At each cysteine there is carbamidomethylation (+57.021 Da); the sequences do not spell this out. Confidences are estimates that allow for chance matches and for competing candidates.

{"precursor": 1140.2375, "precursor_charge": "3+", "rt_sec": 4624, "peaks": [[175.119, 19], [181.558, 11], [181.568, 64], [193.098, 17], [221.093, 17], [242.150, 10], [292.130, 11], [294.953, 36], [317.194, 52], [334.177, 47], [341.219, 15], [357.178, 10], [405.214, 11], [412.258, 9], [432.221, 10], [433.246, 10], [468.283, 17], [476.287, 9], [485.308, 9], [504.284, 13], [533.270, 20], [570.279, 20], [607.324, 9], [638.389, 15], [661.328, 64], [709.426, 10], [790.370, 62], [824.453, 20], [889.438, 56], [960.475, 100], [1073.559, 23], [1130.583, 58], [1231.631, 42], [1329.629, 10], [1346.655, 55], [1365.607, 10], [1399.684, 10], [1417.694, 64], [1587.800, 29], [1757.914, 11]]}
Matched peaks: 175.12 is y1 +R | 317.19 is y3 +AA | 432.22 is y4 +D | 533.27 is y5 +T | 661.33 is y7 +GA | 790.37 is y8 +E | 889.44 is y9 +V | 960.48 is y10 +A | 1073.56 is y11 +I | 1130.58 is y12 +G | 1231.63 is y13 +T | 1346.66 is y14 +D | 1417.69 is y15 +A | 1587.80 is y16 +K[Acetyl] | 1757.91 is y17 +K[Acetyl] | 221.09 is b2 +GY | 334.18 is b3 +L | 433.25 is b4 +V | 504.28 is b5 +A | 1329.63 is y14-17 | 1399.68 is y15-18 | 193.10 is a2 | 476.29 is a5 | 242.15 is internal-K[Acetyl]A | 341.22 is internal-K[Acetyl]K[Acetyl] | 357.18 is internal-K[Acetyl]AD | 412.26 is internal-K[Acetyl]K[Acetyl]A | 468.28 is internal-PSLK[Acetyl] | 638.39 is internal-PSLK[Acetyl]K[Acetyl] | 709.43 is internal-PSLK[Acetyl]K[Acetyl]A
Proposed peptide: GYLVAMTGDGVNDAPSLK[Acetyl]K[Acetyl]ADTGIAVEGATDAAR [probable, 90%]
Monoisotopic mass: 3417.6722 Da
Intensity explained: 82%
Cleavages seen: 19 of 33
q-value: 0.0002
Observed mass: 3417.691 Da

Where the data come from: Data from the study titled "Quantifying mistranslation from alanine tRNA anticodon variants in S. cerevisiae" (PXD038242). The sample originates from Saccharomyces cerevisiae. Bead-beating lysis, reduction/alkylation, LysC digestion (or Sulfo-NHS acetylation plus trypsin for Lys variants), C18 stage-tip desalting; C18 nanoLC 95-min gradient, Orbitrap Eclipse data-dependent HCD MS/MS. Conditions of this sample: material: cells; medium: medium lacking leucine and uracil. The digestion used trypsin. Acquisition details: instrument Orbitrap Eclipse, fragmentation HCD.